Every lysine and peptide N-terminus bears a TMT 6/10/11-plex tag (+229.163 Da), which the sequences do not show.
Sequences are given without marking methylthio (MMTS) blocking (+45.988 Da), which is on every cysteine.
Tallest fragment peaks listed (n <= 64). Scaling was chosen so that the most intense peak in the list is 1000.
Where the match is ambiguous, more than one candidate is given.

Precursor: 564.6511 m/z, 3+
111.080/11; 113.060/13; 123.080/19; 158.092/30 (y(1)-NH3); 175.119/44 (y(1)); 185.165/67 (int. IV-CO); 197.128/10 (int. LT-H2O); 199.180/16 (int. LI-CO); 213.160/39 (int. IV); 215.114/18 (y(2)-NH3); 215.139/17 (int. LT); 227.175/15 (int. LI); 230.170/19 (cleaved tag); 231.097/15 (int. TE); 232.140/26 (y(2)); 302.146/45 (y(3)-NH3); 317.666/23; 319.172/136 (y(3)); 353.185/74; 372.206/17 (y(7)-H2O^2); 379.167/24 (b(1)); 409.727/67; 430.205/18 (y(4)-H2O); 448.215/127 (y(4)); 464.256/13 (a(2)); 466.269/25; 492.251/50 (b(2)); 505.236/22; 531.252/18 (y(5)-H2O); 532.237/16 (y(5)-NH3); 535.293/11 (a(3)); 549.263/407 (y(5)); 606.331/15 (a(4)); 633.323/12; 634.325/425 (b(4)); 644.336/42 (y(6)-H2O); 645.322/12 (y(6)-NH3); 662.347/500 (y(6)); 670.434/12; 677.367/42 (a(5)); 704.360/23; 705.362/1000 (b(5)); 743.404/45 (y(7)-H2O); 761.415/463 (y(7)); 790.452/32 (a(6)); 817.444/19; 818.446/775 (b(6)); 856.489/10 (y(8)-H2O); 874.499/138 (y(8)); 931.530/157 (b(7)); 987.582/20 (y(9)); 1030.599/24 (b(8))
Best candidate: CLAAALIVLTESGR, almost certain, 99%
Mods: only the fixed ones; Elemental formula: C70[13C]4H131N18[15N]O21S2; Calculated mass: 1690.9313 Da; Error: +0.1 ppm; Share of listed intensity explained: 94%; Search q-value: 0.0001; Taxon: Mus musculus; Neutral mass: 1690.931 Da

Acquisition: The sample was prepared from Mus musculus. Experimental condition: strain: C57BL/6J; material: quadriceps muscle; extract: TiO2 phosphopeptide enrichment (acetyl-lysine flow-through); sex: male; mixed groups: young, aged, aged + Corylin, pooled reference. Proteins were digested with trypsin. MS instrument: Orbitrap Fusion Lumos.